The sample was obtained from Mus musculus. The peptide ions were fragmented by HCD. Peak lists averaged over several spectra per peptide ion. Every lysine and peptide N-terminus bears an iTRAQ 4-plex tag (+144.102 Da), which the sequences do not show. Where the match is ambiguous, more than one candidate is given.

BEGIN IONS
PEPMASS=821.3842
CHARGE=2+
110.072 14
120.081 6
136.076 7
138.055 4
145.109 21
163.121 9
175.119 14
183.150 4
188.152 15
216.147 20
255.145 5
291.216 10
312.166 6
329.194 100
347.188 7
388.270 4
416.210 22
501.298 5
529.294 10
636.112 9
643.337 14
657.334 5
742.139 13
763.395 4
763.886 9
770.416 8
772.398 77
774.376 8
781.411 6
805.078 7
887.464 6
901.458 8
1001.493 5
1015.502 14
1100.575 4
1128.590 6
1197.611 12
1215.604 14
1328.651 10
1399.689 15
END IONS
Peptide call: AMS[Phospho]LNMLNVDGPR
How sure: firm
Also possible: none
Explained intensity: 75% | Bond coverage: 9 of 12 | Protein: Kinesin light chain 3 (Klc3, Q91W40)
Annotated peaks: {"145.109": "cleaved tag", "175.119": "y1", "188.152": "a1", "216.147": "b1", "255.145": "y2-NH3", "312.166": "y3-NH3", "329.194": "y3", "347.188": "b2", "416.210": "b3-H3PO4", "529.294": "b4-H3PO4", "643.337": "b5-H3PO4", "657.334": "y6", "770.416": "y7", "772.398": "p-H3PO4^2", "774.376": "b6-H3PO4", "887.464": "b7-H3PO4", "901.458": "y8", "1015.502": "y9", "1100.575": "b9-H3PO4", "1128.590": "y10", "1197.611": "y11-H3PO4", "1215.604": "b10-H3PO4", "1328.651": "y12-H3PO4"}